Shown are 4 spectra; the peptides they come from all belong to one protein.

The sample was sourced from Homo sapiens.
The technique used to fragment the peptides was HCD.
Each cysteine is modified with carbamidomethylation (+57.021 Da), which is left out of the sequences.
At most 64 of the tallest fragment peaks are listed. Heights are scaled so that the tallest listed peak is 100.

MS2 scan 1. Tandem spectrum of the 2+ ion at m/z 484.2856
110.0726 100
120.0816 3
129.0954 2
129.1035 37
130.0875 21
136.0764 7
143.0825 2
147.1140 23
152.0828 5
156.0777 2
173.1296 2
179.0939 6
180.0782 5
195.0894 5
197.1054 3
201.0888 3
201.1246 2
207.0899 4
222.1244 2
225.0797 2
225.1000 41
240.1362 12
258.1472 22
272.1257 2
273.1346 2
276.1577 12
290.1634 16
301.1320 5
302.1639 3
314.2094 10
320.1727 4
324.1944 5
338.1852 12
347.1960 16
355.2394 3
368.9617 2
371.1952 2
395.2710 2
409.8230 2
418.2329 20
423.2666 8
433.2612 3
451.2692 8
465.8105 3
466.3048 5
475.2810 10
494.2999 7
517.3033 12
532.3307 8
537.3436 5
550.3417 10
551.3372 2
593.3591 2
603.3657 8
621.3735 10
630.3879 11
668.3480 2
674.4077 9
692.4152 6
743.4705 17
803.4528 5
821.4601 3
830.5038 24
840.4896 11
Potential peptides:
#1 HSLLVAAEK (confidence 99%)
What each peak is: 147.11 is y1+; 276.16 is y2+; 347.20 is y3+; 418.23 is y4+; 517.30 is y5+; 630.39 is y6+; 743.47 is y7+; 830.50 is y8+; 225.10 is b2+; 338.19 is b3+; 451.27 is b4+; 550.34 is b5+; 621.37 is b6+; 692.42 is b7+; 821.46 is b8+; 129.10 is y1-H2O+; 130.09 is y1-NH3+; 258.15 is y2-H2O+; 207.09 is b2-H2O+; 320.17 is b3-H2O+; 433.26 is b4-H2O+; 532.33 is b5-H2O+; 603.37 is b6-H2O+; 674.41 is b7-H2O+; 803.45 is b8-H2O+; 197.11 is a2+; 475.28 is precursor-H2O++; 143.08 is internal AA; 173.13 is internal SL-CO; 201.09 is internal AE; 201.12 is internal SL; 272.13 is internal AAE; 314.21 is internal SLL; 355.24 is internal LVAA; 371.20 is internal VAAE; 110.07 is immonium H

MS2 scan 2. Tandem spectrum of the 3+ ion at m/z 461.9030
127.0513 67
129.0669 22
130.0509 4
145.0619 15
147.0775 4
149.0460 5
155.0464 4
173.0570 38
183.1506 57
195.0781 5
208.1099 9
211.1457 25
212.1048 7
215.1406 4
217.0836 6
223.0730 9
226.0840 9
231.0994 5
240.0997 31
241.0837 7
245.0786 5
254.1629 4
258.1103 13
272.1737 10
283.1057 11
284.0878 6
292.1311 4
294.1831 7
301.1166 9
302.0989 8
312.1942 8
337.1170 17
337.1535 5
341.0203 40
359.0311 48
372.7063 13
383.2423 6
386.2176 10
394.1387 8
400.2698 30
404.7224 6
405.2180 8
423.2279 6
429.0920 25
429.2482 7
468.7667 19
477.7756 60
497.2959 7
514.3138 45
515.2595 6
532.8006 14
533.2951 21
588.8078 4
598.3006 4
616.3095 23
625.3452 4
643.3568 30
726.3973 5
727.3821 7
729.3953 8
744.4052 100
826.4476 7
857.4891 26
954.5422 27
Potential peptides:
#1 GDEQPLTENPRK (confidence 99%)
What each peak is: 400.27 is y3+; 514.31 is y4+; 643.36 is y5+; 744.41 is y6+; 372.71 is y6++; 857.49 is y7+; 429.25 is y7++; 954.54 is y8+; 477.78 is y8++; 173.06 is b2+; 302.10 is b3+; 383.24 is y3-NH3+; 625.35 is y5-H2O+; 726.40 is y6-H2O+; 727.38 is y6-NH3+; 468.77 is y8-H2O++; 532.80 is y9-H2O++; 533.30 is y9-NH3++; 155.05 is b2-H2O+; 284.09 is b3-H2O+; 145.06 is a2+; 183.15 is internal PL-CO; 211.15 is internal PL; 212.10 is internal NP; 215.14 is internal LT; 217.08 is internal DE-CO; 231.10 is internal TE; 240.10 is internal EQ-H2O; 245.08 is internal DE; 254.16 is internal PR; 258.11 is internal EQ; 294.18 is internal PLT-H2O; 312.19 is internal PLT

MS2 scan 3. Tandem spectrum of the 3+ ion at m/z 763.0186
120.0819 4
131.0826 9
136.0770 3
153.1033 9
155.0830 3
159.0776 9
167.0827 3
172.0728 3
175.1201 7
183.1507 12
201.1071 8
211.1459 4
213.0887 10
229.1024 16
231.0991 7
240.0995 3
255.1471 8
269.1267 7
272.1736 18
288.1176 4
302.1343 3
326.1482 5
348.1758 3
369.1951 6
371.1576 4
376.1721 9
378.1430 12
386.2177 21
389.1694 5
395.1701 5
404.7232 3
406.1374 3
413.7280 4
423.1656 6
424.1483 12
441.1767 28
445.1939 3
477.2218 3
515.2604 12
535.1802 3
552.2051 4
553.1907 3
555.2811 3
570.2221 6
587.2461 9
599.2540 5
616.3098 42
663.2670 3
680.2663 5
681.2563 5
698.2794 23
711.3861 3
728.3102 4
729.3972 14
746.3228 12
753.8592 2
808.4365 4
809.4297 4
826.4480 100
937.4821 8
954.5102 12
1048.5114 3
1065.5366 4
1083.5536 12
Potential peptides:
#1 SAETPMFPGNGDEQPLTENPR (confidence 99%)
What each peak is: 175.12 is y1+; 272.17 is y2+; 386.22 is y3+; 515.26 is y4+; 616.31 is y5+; 729.40 is y6+; 826.45 is y7+; 413.73 is y7++; 954.51 is y8+; 1083.55 is y9+; 159.08 is b2+; 288.12 is b3+; 389.17 is b4+; 255.15 is y2-NH3+; 369.20 is y3-NH3+; 711.39 is y6-H2O+; 808.44 is y7-H2O+; 404.72 is y7-H2O++; 937.48 is y8-NH3+; 1065.54 is y9-H2O+; 371.16 is b4-H2O+; 599.25 is b6-H2O+; 746.32 is b7-H2O+; 131.08 is a2+; 155.08 is internal PG; 172.07 is internal GN; 183.15 is internal PL-CO; 201.11 is internal PM-CO; 211.15 is internal PL; 213.09 is internal ET-H2O; 229.10 is internal PM; 231.10 is internal ET; 269.13 is internal PGN; 302.13 is internal AET; 326.15 is internal PGNG; 376.17 is internal PMF; 441.18 is internal PGNGD; 477.22 is internal TPMF; 555.28 is internal PLTEN; 570.22 is internal PGNGDE; 120.08 is immonium F

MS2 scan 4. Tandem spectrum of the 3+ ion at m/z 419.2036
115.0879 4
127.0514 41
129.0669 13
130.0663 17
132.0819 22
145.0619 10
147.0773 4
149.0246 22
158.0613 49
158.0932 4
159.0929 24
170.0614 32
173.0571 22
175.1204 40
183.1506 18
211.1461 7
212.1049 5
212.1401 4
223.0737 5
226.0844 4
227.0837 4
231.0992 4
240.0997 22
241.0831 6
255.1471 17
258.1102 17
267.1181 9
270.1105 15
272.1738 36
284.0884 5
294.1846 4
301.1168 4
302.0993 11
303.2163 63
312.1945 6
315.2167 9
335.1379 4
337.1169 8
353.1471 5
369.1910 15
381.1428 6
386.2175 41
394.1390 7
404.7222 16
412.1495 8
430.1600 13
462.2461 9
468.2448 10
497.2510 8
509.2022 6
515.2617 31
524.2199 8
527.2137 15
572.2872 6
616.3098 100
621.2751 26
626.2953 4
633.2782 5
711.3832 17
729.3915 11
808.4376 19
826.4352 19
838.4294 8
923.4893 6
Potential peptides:
#1 GDEQPLTENPR (confidence 99%)
What each peak is: 175.12 is y1+; 272.17 is y2+; 386.22 is y3+; 515.26 is y4+; 616.31 is y5+; 729.39 is y6+; 173.06 is b2+; 302.10 is b3+; 430.16 is b4+; 527.21 is b5+; 158.09 is y1-NH3+; 255.15 is y2-NH3+; 369.19 is y3-NH3+; 497.25 is y4-H2O+; 711.38 is y6-H2O+; 808.44 is y7-H2O+; 404.72 is y7-H2O++; 284.09 is b3-H2O+; 412.15 is b4-H2O+; 509.20 is b5-H2O+; 145.06 is a2+; 183.15 is internal PL-CO; 211.15 is internal PL; 212.10 is internal NP; 231.10 is internal TE; 240.10 is internal EQ-H2O; 258.11 is internal EQ; 294.18 is internal PLT-H2O; 312.19 is internal PLT

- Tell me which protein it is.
  Pro-opiomelanocortin (POMC, P01189).

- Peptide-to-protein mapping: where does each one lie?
  SAETPMFPGNGDEQPLTENPR (55-75), GDEQPLTENPR (65-75), GDEQPLTENPRK (65-76), HSLLVAAEK (207-215).

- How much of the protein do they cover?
  Together they cover 31 out of 267 residues (12%).